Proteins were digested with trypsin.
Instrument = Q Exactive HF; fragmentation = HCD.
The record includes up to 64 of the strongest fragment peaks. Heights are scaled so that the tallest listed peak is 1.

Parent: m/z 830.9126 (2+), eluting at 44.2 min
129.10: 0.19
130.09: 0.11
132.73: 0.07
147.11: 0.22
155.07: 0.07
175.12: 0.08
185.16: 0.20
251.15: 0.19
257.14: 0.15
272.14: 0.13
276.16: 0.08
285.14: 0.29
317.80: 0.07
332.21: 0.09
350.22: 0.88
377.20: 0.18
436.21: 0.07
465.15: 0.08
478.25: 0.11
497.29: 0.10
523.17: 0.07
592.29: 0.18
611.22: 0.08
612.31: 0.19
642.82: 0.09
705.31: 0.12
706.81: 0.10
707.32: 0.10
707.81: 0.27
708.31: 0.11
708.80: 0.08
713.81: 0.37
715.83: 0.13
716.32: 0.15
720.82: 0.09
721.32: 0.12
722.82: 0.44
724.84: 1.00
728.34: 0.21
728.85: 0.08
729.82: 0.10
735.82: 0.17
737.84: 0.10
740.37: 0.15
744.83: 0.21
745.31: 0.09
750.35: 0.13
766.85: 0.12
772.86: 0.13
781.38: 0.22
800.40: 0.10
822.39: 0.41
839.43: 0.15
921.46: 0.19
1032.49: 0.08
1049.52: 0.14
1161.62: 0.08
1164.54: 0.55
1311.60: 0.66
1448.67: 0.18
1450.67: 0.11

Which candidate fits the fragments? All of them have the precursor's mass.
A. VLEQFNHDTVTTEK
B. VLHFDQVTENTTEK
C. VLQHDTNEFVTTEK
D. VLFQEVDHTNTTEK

B; VLHFDQVTENTTEK.

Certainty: firm
Annotated peaks:
- 129.10: y1-H2O
- 130.09: y1-NH3
- 147.11: y1
- 185.16: a2
- 251.15: internal-LH
- 257.14: internal-HF-CO
- 276.16: y2
- 285.14: internal-HF
- 332.21: b3-H2O
- 350.22: b3
- 377.20: y3
- 478.25: y4
- 497.29: b4
- 592.29: y5
- 612.31: b5
- 642.82: b11(2+)
- 715.83: y12-H2O(2+)
- 716.32: y12-NH3(2+)
- 721.32: y6
- 724.84: y12(2+)
- 740.37: b6
- 772.86: y13-NH3(2+)
- 781.38: y13(2+)
- 822.39: y7
- 839.43: b7
- 921.46: y8
- 1032.49: y9-NH3
- 1049.52: y9
- 1164.54: y10
- 1311.60: y11
- 1448.67: y12